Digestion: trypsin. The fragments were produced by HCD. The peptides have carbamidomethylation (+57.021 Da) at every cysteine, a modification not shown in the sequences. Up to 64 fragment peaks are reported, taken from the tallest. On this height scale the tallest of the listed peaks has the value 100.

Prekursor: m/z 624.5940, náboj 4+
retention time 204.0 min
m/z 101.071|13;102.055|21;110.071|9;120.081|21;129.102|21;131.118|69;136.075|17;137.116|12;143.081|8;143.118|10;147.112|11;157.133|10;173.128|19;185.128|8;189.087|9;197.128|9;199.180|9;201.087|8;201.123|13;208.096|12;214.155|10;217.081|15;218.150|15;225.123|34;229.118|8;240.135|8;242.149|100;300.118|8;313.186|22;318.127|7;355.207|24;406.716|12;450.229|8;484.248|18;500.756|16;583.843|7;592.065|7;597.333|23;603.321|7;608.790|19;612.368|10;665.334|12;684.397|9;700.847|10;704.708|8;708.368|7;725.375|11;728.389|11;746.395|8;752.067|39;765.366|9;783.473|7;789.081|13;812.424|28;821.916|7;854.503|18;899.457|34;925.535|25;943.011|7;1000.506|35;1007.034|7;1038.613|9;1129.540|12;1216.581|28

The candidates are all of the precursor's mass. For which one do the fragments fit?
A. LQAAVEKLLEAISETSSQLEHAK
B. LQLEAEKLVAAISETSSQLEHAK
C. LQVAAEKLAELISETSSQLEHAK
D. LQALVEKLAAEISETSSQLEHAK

Select A (LQAAVEKLLEAISETSSQLEHAK).

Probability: 99%
Matched peaks: 147.112 -> y1, 218.150 -> y2, 355.207 -> y3, 484.248 -> y4, 597.333 -> y5, 812.424 -> y7, 406.716 -> y7 2+, 899.457 -> y8, 450.229 -> y8 2+, 1000.506 -> y9, 500.756 -> y9 2+, 1129.540 -> y10, 1216.581 -> y11, 608.790 -> y11 2+, 665.334 -> y12 2+, 700.847 -> y13 2+, 765.366 -> y14 2+, 821.916 -> y15 2+, 1007.034 -> y18 2+, 704.708 -> y19 3+, 728.389 -> y20 3+, 752.067 -> y21 3+, 242.149 -> b2, 313.186 -> b3, 583.843 -> b11 2+, 129.102 -> y1-H2O, 201.123 -> y2-NH3, 708.368 -> y6-NH3, 225.123 -> b2-NH3, 214.155 -> a2, 143.081 -> internal AA, 157.133 -> internal AI-CO, 185.128 -> internal AI, 189.087 -> internal TS, 201.087 -> internal EA, 217.081 -> internal SE, 229.118 -> internal VE, 300.118 -> internal SET-H2O, 318.127 -> internal SET, 101.071 -> Imm-Q, 102.055 -> Imm-E, 110.071 -> Imm-H